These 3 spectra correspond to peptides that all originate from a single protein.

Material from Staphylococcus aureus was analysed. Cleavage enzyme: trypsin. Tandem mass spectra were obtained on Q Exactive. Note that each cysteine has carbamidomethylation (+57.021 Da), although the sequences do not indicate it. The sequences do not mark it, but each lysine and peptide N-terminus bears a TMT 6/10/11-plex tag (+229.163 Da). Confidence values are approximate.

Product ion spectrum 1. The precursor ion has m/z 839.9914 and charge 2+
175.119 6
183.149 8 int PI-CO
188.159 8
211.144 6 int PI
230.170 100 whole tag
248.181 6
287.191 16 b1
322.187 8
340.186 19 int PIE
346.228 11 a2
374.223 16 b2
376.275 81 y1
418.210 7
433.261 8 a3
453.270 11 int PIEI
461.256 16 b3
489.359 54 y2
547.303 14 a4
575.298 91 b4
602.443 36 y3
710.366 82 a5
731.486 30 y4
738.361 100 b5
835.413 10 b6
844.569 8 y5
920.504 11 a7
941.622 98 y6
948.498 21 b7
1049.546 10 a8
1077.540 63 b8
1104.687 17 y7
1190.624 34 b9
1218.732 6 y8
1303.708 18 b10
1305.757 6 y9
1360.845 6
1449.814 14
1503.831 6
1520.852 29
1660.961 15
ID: GSSNYPIEILK
Reliability: high, 99%

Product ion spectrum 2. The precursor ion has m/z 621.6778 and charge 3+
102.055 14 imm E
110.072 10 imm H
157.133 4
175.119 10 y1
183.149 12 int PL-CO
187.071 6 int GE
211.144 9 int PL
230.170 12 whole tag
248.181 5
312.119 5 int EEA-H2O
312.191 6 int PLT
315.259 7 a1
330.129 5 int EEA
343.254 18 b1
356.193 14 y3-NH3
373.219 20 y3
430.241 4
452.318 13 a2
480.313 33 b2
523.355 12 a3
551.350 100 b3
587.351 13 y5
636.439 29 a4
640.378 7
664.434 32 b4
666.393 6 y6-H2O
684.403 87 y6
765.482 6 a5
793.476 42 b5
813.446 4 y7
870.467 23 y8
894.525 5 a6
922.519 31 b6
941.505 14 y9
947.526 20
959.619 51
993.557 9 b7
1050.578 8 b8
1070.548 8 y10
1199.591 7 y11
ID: IHAIEEAGEPLTPTR
Reliability: high, 99%

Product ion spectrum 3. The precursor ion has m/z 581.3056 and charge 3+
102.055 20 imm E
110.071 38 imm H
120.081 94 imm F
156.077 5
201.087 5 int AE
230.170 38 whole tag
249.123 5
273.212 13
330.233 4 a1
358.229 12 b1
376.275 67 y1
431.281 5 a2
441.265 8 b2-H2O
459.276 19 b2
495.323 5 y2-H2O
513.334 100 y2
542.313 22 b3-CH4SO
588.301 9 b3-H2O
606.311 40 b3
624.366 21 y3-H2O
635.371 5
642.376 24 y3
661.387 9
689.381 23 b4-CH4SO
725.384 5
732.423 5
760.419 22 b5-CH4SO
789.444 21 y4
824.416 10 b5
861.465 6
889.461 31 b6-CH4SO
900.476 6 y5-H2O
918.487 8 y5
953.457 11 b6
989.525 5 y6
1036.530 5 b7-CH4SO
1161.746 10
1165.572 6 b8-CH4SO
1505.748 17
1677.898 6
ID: QTM[+15.9949]FAEFEHK
Reliability: high, 99%

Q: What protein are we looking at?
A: Oligopeptidase F (SAV1000, A0A0H3JQU5).

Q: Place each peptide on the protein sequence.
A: QTMFAEFEHK (461-470), IHAIEEAGEPLTPTR (471-485), GSSNYPIEILK (560-570).

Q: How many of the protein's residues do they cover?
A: Covered: 36 of 602 residues = 6%.